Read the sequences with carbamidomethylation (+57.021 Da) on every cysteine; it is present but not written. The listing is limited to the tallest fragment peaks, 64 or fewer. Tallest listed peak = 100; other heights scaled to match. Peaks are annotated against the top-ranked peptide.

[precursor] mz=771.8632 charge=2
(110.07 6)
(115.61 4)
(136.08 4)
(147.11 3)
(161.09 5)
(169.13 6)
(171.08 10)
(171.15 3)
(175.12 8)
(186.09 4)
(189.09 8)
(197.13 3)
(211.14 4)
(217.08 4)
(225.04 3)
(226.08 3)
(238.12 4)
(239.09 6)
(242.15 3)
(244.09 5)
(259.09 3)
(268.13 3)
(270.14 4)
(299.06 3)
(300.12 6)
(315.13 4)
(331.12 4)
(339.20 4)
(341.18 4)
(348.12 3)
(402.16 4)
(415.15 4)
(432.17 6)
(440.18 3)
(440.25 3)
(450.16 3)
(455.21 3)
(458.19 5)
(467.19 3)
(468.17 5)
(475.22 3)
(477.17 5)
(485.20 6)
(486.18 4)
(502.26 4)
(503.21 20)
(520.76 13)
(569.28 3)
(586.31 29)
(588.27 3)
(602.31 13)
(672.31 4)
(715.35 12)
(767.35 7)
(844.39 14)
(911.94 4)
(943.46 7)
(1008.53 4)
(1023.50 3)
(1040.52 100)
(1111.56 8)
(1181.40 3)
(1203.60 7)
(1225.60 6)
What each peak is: 175.12 (y(1)+), 586.31 (y(4)+), 715.35 (y(5)+), 844.39 (y(6)+), 943.46 (y(7)+), 1040.52 (y(8)+), 520.76 (y(8)++), 1111.56 (y(9)+), 1225.60 (y(10)+), 189.09 (b(2)+), 432.17 (b(4)+), 503.21 (b(5)+), 569.28 (y(4)-NH3+), 171.08 (b(2)-H2O+), 300.12 (b(3)-H2O+), 415.15 (b(4)-NH3+), 485.20 (b(5)-H2O+), 486.18 (b(5)-NH3+), 161.09 (a(2)+), 475.22 (a(5)+), 169.13 (internal-PV-CO), 186.09 (internal-NA), 197.13 (internal-PV), 217.08 (internal-SE), 226.08 (internal-EN-H2O), 244.09 (internal-EN), 259.09 (internal-EE), 315.13 (internal-ENA), 331.12 (internal-SEN), 402.16 (internal-SENA), 455.21 (internal-PVEE)
Peptide call: TSENAPVEEPWQR
Confidence in the match: firm, 99%
Not ruled out: none close
Monoisotopic mass: 1541.7110 Da | Intensity explained: 70% | Cleavages seen: 9 of 12 | Protein match: Arrestin-like N-terminal domain-containing protein (A0A0F7SUH4) | Residues: 76-88 | Taxon: Phaffia rhodozyma | Order not shown by the fragments: T1-S2, P10-Q12

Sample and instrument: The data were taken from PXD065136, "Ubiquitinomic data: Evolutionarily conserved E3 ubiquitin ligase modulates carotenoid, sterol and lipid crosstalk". The origin of the sample is Phaffia rhodozyma. Conditions of this sample: strain: CBS 6938; genotype: wild type; material: cells; time: 12 h culture; extract: K-ε-GG ubiquitin remnant peptide enrichment. Proteolysis: trypsin. How were the spectra acquired? On Q Exactive HF-X, using HCD.